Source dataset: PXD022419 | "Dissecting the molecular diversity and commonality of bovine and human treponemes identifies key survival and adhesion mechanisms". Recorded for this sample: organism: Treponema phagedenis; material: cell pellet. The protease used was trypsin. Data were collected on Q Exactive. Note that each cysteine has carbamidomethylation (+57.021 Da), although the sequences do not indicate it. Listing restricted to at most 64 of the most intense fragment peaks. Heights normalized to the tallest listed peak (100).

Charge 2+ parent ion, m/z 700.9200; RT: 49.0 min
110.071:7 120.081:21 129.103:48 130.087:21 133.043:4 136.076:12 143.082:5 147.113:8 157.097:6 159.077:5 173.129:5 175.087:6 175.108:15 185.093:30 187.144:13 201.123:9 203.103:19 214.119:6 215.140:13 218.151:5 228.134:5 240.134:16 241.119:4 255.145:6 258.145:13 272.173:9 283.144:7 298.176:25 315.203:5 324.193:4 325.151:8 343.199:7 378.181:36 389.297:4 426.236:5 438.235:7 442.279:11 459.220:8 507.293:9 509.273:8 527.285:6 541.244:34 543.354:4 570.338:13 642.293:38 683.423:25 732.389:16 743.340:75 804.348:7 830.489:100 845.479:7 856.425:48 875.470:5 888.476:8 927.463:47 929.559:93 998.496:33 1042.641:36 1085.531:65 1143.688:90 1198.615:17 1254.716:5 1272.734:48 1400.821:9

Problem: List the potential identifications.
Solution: KETIVFIQGIPR
Confidence: 0.99

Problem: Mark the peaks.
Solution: imm F = 120.08 | b(2)-H2O = 240.13 | b(2)-NH3 = 241.12 | y(2)-NH3 = 255.15 | b(2) = 258.15 | y(2) = 272.17 | y(4) = 442.28 | y(5) = 570.34 | y(6) = 683.42 | y(7) = 830.49 | y(8) = 929.56 | y(9) = 1042.64 | y(10) = 1143.69 | y(11)-H2O = 1254.72 | y(11) = 1272.73 | parent = 1400.82
Likely co-fragmented peptide: TTLSAAITTYCAK [z=2] - y(1) = 147.11 | b(2) = 203.10 | y(2) = 218.15 | y(3) = 378.18 | y(4) = 541.24 | y(5) = 642.29 | y(6) = 743.34 | y(7) = 856.43 | y(8) = 927.46 | y(9) = 998.50 | y(10) = 1085.53 | y(11) = 1198.62